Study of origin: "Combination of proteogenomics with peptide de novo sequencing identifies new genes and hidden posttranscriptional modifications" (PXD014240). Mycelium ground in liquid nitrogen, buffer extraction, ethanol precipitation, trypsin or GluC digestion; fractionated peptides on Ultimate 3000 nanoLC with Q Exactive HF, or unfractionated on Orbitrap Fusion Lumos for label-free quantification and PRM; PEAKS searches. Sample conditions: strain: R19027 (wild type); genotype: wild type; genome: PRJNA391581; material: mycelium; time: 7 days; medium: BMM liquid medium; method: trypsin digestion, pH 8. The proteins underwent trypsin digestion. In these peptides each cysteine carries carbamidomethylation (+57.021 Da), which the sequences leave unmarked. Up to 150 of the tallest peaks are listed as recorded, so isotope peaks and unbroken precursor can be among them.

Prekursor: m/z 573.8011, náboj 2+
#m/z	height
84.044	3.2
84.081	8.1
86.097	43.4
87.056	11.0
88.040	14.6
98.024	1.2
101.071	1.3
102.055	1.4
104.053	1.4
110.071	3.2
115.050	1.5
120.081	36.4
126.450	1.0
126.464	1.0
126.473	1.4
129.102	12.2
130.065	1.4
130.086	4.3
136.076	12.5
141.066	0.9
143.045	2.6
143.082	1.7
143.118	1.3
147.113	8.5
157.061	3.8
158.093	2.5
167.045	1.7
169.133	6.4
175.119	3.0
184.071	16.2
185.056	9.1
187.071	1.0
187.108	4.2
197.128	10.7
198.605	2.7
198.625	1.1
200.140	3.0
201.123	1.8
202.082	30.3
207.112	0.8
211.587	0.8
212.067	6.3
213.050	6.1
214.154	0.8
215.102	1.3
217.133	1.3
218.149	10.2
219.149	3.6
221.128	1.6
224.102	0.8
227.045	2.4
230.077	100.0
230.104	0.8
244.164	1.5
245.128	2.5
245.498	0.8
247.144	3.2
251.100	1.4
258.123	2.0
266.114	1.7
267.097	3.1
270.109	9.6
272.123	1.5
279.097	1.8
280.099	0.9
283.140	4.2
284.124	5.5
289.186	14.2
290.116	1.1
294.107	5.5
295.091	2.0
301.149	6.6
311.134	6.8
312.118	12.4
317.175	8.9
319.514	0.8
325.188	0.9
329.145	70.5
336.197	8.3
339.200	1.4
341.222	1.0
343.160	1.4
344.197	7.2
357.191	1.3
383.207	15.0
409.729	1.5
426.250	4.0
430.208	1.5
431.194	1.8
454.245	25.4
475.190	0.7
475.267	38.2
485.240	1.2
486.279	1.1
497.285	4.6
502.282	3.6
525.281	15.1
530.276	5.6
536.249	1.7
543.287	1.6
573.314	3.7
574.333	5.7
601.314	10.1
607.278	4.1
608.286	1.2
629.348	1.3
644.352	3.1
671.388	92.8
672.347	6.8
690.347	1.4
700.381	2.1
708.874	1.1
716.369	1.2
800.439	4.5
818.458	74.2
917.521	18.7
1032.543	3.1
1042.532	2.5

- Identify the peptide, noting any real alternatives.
  NDVFPVWAAK [very strong]

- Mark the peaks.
  147.113  y(1)
218.149  y(2)
289.186  y(3)
475.267  y(4)
671.388  y(6)
336.197  y(6) 2+
818.458  y(7)
409.729  y(7) 2+
917.521  y(8)
1032.543  y(9)
230.077  b(2)
329.145  b(3)
129.102  y(1)-H2O
130.086  y(1)-NH3
200.140  y(2)-H2O
201.123  y(2)-NH3
212.067  b(2)-H2O
213.050  b(2)-NH3
311.134  b(3)-H2O
312.118  b(3)-NH3
87.056  a(1)
202.082  a(2)
301.149  a(3)
143.082  internal-AA
169.133  internal-PV-CO
187.108  internal-DV-CO
197.128  internal-PV
215.102  internal-DV
217.133  internal-FP-CO
219.149  internal-VF-CO
245.128  internal-FP
247.144  internal-VF
258.123  internal-WA
344.197  internal-VFP
357.191  internal-VWA
383.207  internal-PVW
454.245  internal-PVWA
525.281  internal-PVWAA
530.276  internal-FPVW
84.081  imm. K-NH3
88.040  imm. D
120.081  imm. F

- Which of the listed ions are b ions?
  b2 and b3.

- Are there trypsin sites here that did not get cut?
  None were missed.

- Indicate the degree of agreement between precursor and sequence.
  The theoretical value, m/z 573.8007, yields a relative error of +0.6 ppm.

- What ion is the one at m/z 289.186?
  m/z 289.186 = y(3); the last 3 residues (AAK), charge 1+.